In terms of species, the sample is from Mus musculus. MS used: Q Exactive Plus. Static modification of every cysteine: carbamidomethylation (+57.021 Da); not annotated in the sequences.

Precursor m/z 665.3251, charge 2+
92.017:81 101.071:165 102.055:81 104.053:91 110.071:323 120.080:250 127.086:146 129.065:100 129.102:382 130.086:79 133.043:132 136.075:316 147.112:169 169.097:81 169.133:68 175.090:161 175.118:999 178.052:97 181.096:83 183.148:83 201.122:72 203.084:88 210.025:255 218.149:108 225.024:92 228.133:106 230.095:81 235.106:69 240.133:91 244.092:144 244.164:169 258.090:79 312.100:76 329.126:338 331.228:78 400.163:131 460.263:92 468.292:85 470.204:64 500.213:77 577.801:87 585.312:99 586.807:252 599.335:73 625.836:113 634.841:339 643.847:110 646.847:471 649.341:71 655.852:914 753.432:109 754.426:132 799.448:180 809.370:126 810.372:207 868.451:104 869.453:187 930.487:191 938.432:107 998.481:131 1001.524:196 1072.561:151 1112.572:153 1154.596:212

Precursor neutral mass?
1328.636 Da, the result of (m/z minus 1.00728) times 2.

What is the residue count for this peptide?
Number of residues: 12.

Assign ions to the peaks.
104.053 Imm-M, 110.071 Imm-H, 129.102 y1-H2O, 130.086 y1-NH3, 133.043 a1, 147.112 y1, 201.122 y2-NH3, 218.149 y2, 230.095 a2, 240.133 internal PAA, 258.090 b2, 329.126 b3, 400.163 b4, 468.292 y4, 500.213 b9++, 585.312 y11++, 599.335 y5, 799.448 y7, 930.487 y8, 1001.524 y9, 1072.561 y10

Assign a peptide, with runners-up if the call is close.
* CPAAMTVMHLAK - 99%

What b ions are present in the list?
b2, b3, b4 and b9.

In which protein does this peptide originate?
Polycomb group RING finger protein 2 (Pcgf2, P23798), residues 168 to 179.